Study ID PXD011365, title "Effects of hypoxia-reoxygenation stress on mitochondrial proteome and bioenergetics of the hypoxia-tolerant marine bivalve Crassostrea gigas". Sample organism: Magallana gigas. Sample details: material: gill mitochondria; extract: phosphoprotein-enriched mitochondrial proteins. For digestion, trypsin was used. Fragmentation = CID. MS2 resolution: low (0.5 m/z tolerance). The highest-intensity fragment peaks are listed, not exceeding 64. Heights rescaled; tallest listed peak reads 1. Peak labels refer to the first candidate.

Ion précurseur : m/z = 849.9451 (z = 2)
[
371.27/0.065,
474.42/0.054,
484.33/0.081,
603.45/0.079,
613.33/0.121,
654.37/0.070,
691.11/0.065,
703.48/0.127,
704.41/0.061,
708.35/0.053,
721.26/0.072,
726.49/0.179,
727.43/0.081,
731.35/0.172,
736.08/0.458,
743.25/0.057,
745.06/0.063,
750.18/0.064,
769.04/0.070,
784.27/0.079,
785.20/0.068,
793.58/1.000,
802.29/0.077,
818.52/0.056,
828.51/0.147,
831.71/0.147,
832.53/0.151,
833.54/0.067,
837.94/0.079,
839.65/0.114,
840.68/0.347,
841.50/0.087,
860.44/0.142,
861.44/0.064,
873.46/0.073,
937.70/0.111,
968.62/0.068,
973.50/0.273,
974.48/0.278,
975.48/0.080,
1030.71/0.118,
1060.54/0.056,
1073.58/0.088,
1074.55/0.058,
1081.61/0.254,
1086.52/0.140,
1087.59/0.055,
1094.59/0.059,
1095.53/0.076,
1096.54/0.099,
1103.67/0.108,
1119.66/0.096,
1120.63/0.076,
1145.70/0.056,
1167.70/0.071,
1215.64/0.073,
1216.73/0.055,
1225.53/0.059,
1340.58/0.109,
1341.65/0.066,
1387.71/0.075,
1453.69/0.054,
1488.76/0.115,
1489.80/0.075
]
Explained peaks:
y14^2+	793.58
y13-18^2+	736.08
precursor-18^2+	840.68
y8	973.50
b7	726.49
y6	731.35
y7	860.44
y9	1086.52
b6	613.33
y13	1488.76
b12	1340.58
b10	1096.54
b5	484.33
b7 isotope	727.43
y5	603.45
y13 isotope	1489.80
y12	1387.71
y10	1215.64
b9	968.62
b12 isotope	1341.65
y7 isotope	861.44
y13^2+	745.06
b11	1225.53
y9 isotope	1087.59
y10 isotope	1216.73
b13	1453.69
y4	474.42
b7-18	708.35
Candidate sequences:
1. IPTGDEILEQEDIVK 99%
Mods: none | Elemental formula: C74H123N17O28 | Error: +1.9 ppm | Explained intensity: 55% | Backbone bonds with an ion: 12 of 14